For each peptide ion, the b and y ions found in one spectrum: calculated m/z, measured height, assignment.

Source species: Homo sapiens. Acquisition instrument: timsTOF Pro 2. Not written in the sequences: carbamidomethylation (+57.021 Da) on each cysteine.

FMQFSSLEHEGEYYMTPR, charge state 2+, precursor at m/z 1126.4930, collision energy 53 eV
373.219 999 y3
407.175 748 b3
504.260 675 y4
641.275 476 b5
667.323 715 y5
830.387 596 y6
841.391 748 b7
959.429 873 y7
970.434 582 b8
1016.451 370 y8
1107.493 192 b9
1145.493 437 y9
1236.535 384 b10
1282.552 159 y10

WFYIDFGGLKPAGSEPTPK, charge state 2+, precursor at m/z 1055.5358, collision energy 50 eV
442.266 731 y4
497.218 999 b3
658.341 755 y6
715.362 853 y7
725.329 552 b5
883.452 487 y9
1011.547 674 y10
1099.525 560 b9
1227.620 585 b10
1238.674 487 y13
1500.769 235 y15

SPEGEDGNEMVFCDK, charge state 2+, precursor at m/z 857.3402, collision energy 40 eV
185.092 999 b2
314.135 525 b3
422.170 863 y3
500.199 711 b5
569.239 703 y4
615.226 745 b6
668.307 669 y5
672.247 872 b7
786.290 500 b8
799.348 626 y6
915.333 584 b9
928.390 313 y7
1099.455 457 y9
1145.442 381 b11
1214.482 703 y10
1400.546 466 y12